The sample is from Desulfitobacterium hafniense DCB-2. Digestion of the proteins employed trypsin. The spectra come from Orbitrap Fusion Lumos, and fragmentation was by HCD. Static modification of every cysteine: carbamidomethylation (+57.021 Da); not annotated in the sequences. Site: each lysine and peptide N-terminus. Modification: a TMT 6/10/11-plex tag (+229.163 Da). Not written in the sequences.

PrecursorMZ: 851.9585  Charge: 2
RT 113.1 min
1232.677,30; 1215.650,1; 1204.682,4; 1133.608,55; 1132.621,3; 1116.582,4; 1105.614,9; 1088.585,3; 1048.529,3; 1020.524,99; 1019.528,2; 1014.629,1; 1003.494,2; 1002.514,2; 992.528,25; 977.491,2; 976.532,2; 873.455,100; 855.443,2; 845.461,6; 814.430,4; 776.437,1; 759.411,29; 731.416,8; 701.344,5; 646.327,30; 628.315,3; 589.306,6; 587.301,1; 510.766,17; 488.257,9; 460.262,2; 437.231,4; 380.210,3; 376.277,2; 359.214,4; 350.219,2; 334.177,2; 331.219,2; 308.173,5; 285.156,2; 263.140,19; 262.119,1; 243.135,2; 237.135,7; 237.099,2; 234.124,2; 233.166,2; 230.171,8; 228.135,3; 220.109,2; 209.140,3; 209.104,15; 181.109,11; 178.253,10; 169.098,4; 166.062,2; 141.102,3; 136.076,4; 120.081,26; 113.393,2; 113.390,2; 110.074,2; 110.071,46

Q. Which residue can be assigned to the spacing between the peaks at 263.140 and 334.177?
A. The gap equals 71.037 and corresponds to alanine (A), which has a residue mass of 71.037.

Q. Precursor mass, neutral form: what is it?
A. 1701.902 Da, where the mass equals 2 times (m/z − 1.00728).

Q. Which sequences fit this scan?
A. EETGLNFIVHAPF (prob. 99%)

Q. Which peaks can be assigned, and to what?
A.
| m/z | ion |
|---|---|
| 110.07 | imm. H |
| 120.08 | imm. F |
| 141.10 | int. AP-CO |
| 169.10 | int. AP |
| 181.11 | int. HA-CO |
| 209.10 | int. HA |
| 209.14 | int. VH-CO |
| 228.14 | int. LN |
| 230.17 | tag ion |
| 234.12 | int. NF-CO |
| 237.14 | int. VH |
| 262.12 | int. NF |
| 263.14 | y2 |
| 285.16 | int. GLN |
| 308.17 | int. VHA |
| 331.22 | a1 |
| 334.18 | y3 |
| 350.22 | int. IVH |
| 359.21 | b1 |
| 460.26 | a2 |
| 488.26 | b2 |
| 589.31 | b3 |
| 628.32 | b4-H2O |
| 646.33 | b4 |
| 731.42 | a5 |
| 759.41 | b5 |
| 845.46 | a6 |
| 855.44 | b6-H2O |
| 873.46 | b6 |
| 992.53 | a7 |
| 1002.51 | b7-H2O |
| 1003.49 | b7-NH3 |
| 1020.52 | b7 |
| 1105.61 | a8 |
| 1116.58 | b8-NH3 |
| 1133.61 | b8 |
| 1204.68 | a9 |
| 1215.65 | y11 |
| 1232.68 | b9 |

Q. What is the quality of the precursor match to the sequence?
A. We calculate m/z 851.9537, so the error is +5.6 ppm.

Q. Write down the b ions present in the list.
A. b1, b2, b3, b4, b5, b6, b7, b8 and b9.

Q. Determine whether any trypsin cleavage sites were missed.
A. There are none.